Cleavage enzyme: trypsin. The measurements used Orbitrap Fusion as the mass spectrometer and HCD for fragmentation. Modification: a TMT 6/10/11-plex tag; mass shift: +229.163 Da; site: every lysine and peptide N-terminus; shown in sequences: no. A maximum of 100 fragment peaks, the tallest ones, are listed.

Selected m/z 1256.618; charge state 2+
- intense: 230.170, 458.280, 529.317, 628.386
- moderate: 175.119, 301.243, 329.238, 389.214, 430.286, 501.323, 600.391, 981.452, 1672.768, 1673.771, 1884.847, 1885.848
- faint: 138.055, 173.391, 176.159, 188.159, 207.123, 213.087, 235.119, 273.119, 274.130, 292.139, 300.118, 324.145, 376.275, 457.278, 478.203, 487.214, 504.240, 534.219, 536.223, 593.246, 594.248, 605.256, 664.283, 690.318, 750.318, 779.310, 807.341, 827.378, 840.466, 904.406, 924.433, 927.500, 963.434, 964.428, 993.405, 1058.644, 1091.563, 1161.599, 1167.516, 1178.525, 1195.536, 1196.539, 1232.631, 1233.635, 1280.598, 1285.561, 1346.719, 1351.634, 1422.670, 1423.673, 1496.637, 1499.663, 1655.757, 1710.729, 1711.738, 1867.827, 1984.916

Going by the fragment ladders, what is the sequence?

The precursor at m/z 1256.618 with charge 2+ has a neutral mass of 2511.221 Da.

With water plus a proton (19.018) as the starting point, the y ladder from the C-terminus reads:
y1 175.119: +156.101 = R
y3 389.214: +214.095 = a gap (could be D + V, in either order)
y4 504.240: +115.026 = D
y5 690.318: +186.078 = W
y6 827.378: +137.060 = H
y7 924.433: +97.055 = P
y8 981.452: +57.019 = G
y? 1167.516: +186.064 = a gap (could be W, or A + D, or E + G, in either order)
y? 1280.598: +113.082 = L/I
y? 1351.634: +71.036 = A
y? 1422.670: +71.036 = A
y? 1672.768: +250.098 = a gap (could be S + Y, in either order)
y? 1884.847: +212.079 = a gap (could be D + P, in either order)
Last y -> MH+ (whole peptide): 627.38 = a stretch of undetermined residues

Here is the b series, read from the N-terminus and starting from a proton (1.007):
b1 329.238: +328.231 = V with the terminal +229.16
b2 458.280: +129.042 = E
b3 529.317: +71.037 = A
b4 628.386: +99.069 = V
b6 840.466: +212.080 = a gap (could be D + P, in either order)
b7 927.500: +87.034 = S
b9 1161.599: +234.099 = a gap (could be A + Y, or F + S, or H + P, in either order)
b10 1232.631: +71.032 = A

Given the precursor mass, the b ion at 927.500 and the y ion at 1422.670 break bonds that are 163.07 apart: Y

So far the sequence reads VEAV<gap 212.080>SYAAL<gap 186.064>GPHWD<gap 214.095>R, with masses in place of the unread parts. Leu and Ile weigh the same, so both are written L.

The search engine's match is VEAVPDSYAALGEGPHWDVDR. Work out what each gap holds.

212.080 = PD (calculated 212.080)
186.064 = GE (calculated 186.064)
214.095 = VD (calculated 214.095)
The peptide's calculated mass is 2511.223 Da.

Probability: 0.99
Ion assignments: 175.119: y1, 389.214: y3, 504.240: y4, 690.318: y5, 827.378: y6, 924.433: y7, 981.452: y8, 1167.516: y10, 1280.598: y11, 1351.634: y12, 1422.670: y13, 1672.768: y15, 1884.847: y17, 329.238: b1, 458.280: b2, 529.317: b3, 628.386: b4, 840.466: b6, 927.500: b7, 1161.599: b9, 1232.631: b10, 273.119: y2-NH3, 487.214: y4-NH3, 963.434: y8-H2O, 964.428: y8-NH3, 1867.827: y17-NH3, 301.243: a1, 430.286: a2, 501.323: a3, 600.391: a4, 207.123: internal PH-CO, 213.087: internal PD, 235.119: internal PH, 292.139: internal GPH, 300.118: internal PDS, 324.145: internal HW, 534.219: internal PDSYA, 536.223: internal PHWD, 605.256: internal PDSYAA, 750.318: internal PHWDVD, 230.170: intact tag, 1233.635: b10+i, 1673.771: y15+i, 1885.848: y17+i